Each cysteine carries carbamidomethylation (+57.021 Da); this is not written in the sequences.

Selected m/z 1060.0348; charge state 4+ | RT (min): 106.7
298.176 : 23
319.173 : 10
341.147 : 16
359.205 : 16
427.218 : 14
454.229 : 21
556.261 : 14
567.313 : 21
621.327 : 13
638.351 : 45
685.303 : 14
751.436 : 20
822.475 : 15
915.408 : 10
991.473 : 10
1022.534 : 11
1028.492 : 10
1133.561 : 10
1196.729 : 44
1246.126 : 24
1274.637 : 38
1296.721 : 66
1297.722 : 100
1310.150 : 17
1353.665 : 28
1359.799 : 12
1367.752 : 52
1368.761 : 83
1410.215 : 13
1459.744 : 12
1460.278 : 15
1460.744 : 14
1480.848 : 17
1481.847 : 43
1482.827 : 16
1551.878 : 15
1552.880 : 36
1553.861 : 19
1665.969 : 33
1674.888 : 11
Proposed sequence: (+42.01)-AALEEEFTLSSVVLSAGPEGLLGVEQSDKTDQFLVTDSGR [highly likely]
Formula: C184H294N46O68
Theoretical neutral mass: 4236.0962 Da
Mass error: +3.3 ppm
Explained intensity: 29%
Bond coverage: 13 of 39
Protein: Nucleolar protein 11 (NOL11, Q9H8H0)
Taxon: Homo sapiens
Residues the ladder does not order: A1-L3, F7-V12, P18-L22, G23-D31, Q32-D37, S38-R40
Peak labels:
319.173 → y3
1022.534 → y9
991.473 → y18(2+)
1246.126 → y23(2+)
1274.637 → y24(2+)
1310.150 → y25(2+)
1353.665 → y26(2+)
1410.215 → y27(2+)
1459.744 → y28(2+)
298.176 → b3
427.218 → b4
556.261 → b5
685.303 → b6
915.408 → b8-H2O
1028.492 → b9-H2O
341.147 → internal-GPEG
567.313 → internal-PEGLLG

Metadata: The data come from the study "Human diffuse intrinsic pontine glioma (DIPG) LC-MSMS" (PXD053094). organism=Homo sapiens. Recorded for this sample: material: anti-Flag immunoprecipitate from whole-cell lysate; extract: Flag affinity pull-down, SDS-PAGE gel bands. Proteolytic enzyme: trypsin. The spectra come from Q Exactive HF, and fragmentation was by HCD.